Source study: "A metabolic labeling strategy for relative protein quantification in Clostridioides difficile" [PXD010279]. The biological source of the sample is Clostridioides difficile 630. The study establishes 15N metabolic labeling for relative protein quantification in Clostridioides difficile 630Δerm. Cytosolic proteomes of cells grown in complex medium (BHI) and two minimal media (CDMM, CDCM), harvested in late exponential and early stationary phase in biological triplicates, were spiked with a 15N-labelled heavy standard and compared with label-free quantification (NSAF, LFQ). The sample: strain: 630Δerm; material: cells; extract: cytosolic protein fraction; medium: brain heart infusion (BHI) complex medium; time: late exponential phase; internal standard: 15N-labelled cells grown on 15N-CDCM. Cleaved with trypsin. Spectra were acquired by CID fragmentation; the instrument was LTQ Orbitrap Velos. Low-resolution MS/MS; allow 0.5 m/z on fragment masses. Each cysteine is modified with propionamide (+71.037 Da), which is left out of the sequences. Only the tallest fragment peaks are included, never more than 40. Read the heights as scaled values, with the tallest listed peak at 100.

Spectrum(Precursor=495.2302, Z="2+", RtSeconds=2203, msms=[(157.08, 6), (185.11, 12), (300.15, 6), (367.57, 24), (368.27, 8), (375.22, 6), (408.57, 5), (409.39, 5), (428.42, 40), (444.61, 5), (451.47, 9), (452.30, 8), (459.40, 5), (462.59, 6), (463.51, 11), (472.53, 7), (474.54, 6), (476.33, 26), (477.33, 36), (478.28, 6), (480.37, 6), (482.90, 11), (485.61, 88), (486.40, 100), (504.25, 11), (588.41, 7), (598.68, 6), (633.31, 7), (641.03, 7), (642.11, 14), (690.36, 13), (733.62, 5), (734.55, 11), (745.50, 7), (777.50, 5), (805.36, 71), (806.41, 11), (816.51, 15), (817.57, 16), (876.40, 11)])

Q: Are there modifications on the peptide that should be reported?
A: No, none.

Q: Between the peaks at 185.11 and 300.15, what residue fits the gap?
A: They sit 115.04 apart, and that matches aspartate (D) (residue mass 115.03).

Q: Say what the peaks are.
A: precursor-H2O++ at 486.40, y_7 at 805.36, y_6 at 690.36, b_2 at 185.11, y_8 at 876.40, y_4 at 504.25, y_7 iso1 at 806.41, y_5 at 633.31, b_3 at 300.15, y_3 at 375.22

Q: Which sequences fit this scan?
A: LADGEEAER
ID confidence: 0.99

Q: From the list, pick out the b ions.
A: b2 and b3.

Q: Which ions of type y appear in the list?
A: y3, y4, y5, y6, y7 and y8.

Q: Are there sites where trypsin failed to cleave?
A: It has none.

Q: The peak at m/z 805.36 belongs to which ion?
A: The ion at m/z 805.36 is y_7, corresponding to the last 7 residues (DGEEAER), charge 1+.